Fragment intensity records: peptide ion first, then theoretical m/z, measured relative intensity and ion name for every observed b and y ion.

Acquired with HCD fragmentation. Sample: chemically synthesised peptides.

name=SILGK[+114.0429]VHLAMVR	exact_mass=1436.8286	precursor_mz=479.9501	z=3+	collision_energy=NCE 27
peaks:
175.119   2% "y1+",
201.123   14% "b2+",
314.207   1% "b3+",
405.228   1% "y3+",
413.242   11% "y7++",
476.265   4% "y4+",
534.311   7% "y8++",
562.821   43% "y9++",
589.349   4% "y5+",
619.364   100% "y10++",
726.408   8% "y6+",
825.476   5% "y7+"

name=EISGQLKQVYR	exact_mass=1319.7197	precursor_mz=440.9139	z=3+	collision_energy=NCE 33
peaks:
175.119   33% "y1+",
338.182   22% "y2+",
347.206   8% "y5++",
403.748   7% "y6++",
437.251   32% "y3+",
467.777   4% "y7++",
496.288   33% "y8++",
539.804   100% "y9++",
565.309   65% "y4+",
693.404   60% "y5+",
806.488   36% "y6+",
934.547   2% "y7+"

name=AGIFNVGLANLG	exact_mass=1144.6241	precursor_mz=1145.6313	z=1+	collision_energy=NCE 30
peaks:
242.150   46% "b3+",
303.166   8% "y3+",
389.218   16% "b4+",
503.261   34% "b5+",
544.309   6% "y6+",
602.330   100% "b6+",
643.377   15% "y7+",
659.351   35% "b7+",
772.435   31% "b8+",
843.472   31% "b9+",
957.515   15% "b10+",
1070.599   25% "b11+"

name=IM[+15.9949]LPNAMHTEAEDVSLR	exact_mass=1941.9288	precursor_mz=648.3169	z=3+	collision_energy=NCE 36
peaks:
175.119   38% "y1+",
261.127   100% "b2+",
375.235   10% "y3+",
474.303   56% "y4+",
578.783   18% "y10++",
589.330   16% "y5+",
644.304   8% "y11++",
679.822   10% "y12++",
718.373   18% "y6+",
736.844   12% "y13++",
785.370   76% "y14++",
789.410   40% "y7+",
841.912   20% "y15++",
918.453   46% "y8+",
1019.500   80% "y9+",
1156.559   70% "y10+",
1287.600   20% "y11+",
1358.637   10% "y12+",
1472.680   10% "y13+"

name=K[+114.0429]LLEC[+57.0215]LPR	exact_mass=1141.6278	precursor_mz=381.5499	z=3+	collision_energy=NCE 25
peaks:
136.589   5% "y2++",
175.119   15% "y1+",
193.132   2% "y3++",
272.172   100% "y2+",
273.147   7% "y4++",
299.682   6% "b4++",
337.668   2% "y5++",
356.229   46% "b2+",
379.697   3% "b5++",
385.256   31% "y3+",
394.210   6% "y6++",
469.313   38% "b3+",
545.286   82% "y4+",
598.356   18% "b4+",
674.329   68% "y5+",
758.387   24% "b5+",
787.413   11% "y6+"

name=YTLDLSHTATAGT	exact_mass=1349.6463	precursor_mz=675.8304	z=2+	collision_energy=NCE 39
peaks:
120.066   100% "y1+",
177.087   50% "y2+",
265.118   90% "b2+",
349.172   3% "y4+",
466.230   3% "b8++",
493.229   20% "b4+",
552.272   2% "b10++",
606.313   2% "b5+",
658.315   12% "y7+",
693.345   3% "b6+",
745.348   5% "y8+",
830.404   5% "b7+",
858.432   2% "y9+",
931.452   8% "b8+",
973.458   5% "y10+",
1002.489   5% "b9+",
1086.543   8% "y11+",
1103.537   2% "b10+"

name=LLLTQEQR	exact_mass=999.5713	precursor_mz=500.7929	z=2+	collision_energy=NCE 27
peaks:
175.119   4% "y1+",
227.175   79% "b2+",
280.643   2% "y4++",
303.178   8% "y2+",
331.167   3% "y5++",
340.259   7% "b3+",
387.709   17% "y6++",
432.220   9% "y3+",
441.307   3% "b4+",
444.251   5% "y7++",
560.279   23% "y4+",
661.326   64% "y5+",
774.410   100% "y6+",
887.495   10% "y7+"

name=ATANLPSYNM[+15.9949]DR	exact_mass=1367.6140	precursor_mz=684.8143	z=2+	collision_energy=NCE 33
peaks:
173.092   17% "b2+",
175.119   13% "y1+",
244.129   2% "b3+",
290.146   2% "y2+",
358.172   23% "b4+",
449.690   19% "y7++",
471.256   19% "b5+",
506.232   3% "y8++",
551.224   5% "y4+",
714.288   4% "y5+",
801.320   10% "y6+",
898.372   100% "y7+",
1011.456   6% "y8+",
1125.499   4% "y9+",
1196.536   2% "y10+"

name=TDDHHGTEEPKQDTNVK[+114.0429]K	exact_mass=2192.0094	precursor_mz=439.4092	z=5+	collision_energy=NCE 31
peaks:
147.113   47% "y1+",
217.082   46% "b2+",
244.663   4% "y3++",
303.617   9% "b5++",
332.128   12% "b6++",
352.208   3% "y5++",
382.652   23% "b7++",
389.251   100% "y2+",
391.219   5% "y9+++",
447.173   60% "b8++",
459.201   10% "b12+++",
469.168   14% "b4+",
488.319   36% "y3+",
497.543   40% "b13+++",
511.694   76% "b9++",
531.225   10% "b14+++",
537.799   4% "y8++",
560.221   26% "b10++",
569.240   9% "b15+++",
586.325   10% "y9++",
606.227   12% "b5+",
624.268   13% "b11++",
663.248   11% "b6+",
688.297   14% "b12++",
745.811   23% "b13++",
764.296   9% "b7+",
765.892   12% "y12++",
796.335   13% "b14++",
853.356   9% "b15++",
893.338   12% "b8+",
1022.381   28% "b9+"

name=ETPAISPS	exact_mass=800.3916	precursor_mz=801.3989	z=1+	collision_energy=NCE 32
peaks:
203.103   97% "y2+",
290.135   74% "y3+",
328.150   16% "b3+",
399.187   100% "b4+",
512.271   28% "b5+",
571.309   76% "y6+",
599.304   25% "b6+"

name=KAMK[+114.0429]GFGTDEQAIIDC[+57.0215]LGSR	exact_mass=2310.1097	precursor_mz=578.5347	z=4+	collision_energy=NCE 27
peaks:
175.119   3% "y1+",
262.151   2% "y2+",
296.647   4% "y5++",
319.172   32% "y3+",
331.180   4% "b3+",
354.161   4% "y6++",
389.207   2% "b6++",
410.703   7% "y7++",
432.257   17% "y4+",
436.540   6% "b11+++",
467.245   4% "y8++",
525.755   4% "b9++",
573.318   3% "b4+",
590.277   9% "b10++",
592.287   23% "y5+",
630.339   3% "b5+",
654.306   30% "b11++",
689.825   100% "b12++",
707.314   74% "y6+",
746.367   44% "b13++",
777.408   4% "b6+",
802.909   6% "b14++",
820.398   62% "y7+",
860.422   3% "b15++",
933.482   8% "y8+",
940.438   4% "b16++",
1004.519   3% "y9+",
1050.504   3% "b9+"

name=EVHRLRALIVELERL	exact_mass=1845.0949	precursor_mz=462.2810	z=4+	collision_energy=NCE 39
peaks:
132.102   16% "y1+",
229.118   4% "b2+",
288.203   29% "y2+",
318.185   8% "b5++",
366.177   2% "b3+",
396.235   31% "b6++",
417.246   87% "y3+",
431.754   33% "b7++",
488.296   100% "b8++",
530.330   66% "y4+",
544.838   69% "b9++",
594.372   19% "b10++",
658.893   11% "b11++",
659.372   53% "y5+",
758.441   6% "y6+",
975.585   4% "b8+"